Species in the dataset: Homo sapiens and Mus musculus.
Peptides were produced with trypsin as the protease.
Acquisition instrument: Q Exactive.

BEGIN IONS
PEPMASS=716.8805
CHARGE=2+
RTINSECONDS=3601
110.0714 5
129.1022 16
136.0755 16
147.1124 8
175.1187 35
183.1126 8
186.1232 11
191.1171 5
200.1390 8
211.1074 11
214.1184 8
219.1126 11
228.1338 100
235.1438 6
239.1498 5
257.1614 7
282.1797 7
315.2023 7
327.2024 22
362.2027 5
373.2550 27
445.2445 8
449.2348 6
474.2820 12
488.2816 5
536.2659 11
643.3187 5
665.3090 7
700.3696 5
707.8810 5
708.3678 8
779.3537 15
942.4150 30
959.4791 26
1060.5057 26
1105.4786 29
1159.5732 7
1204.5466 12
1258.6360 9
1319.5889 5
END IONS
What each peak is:
175.1187 → y1 +R
373.2550 → y3 +VV
488.2816 → y4 +D
959.4791 → y9
219.1126 → b2 +AF
474.2820 → b4 +VR
1060.5057 → b10
1159.5732 → b11 +V
1258.6360 → b12 +V
257.1614 → y2-NH3
191.1171 → a2
707.8810 → parent-H2O(2+)
708.3678 → parent-NH3(2+)
Peptide call: AFVRPSGTEDVVR [almost certain]
PTMs: none
Molecular formula: C62H101N19O20
Calculated monoisotopic mass: 1431.7470 Da
Error: -0.4 ppm
Bond coverage: 6 of 12
Species: Homo sapiens
Probably mixed in: INVYYNESSSQK, 2+, precursor 716.34. Ions: y1 147.1124, b2 228.1338, b3 327.2024, y3 362.2027, y4 449.2348, y5 536.2659, y6 665.3090, y7 779.3537, y8 942.4150, y9 1105.4786, y10 1204.5466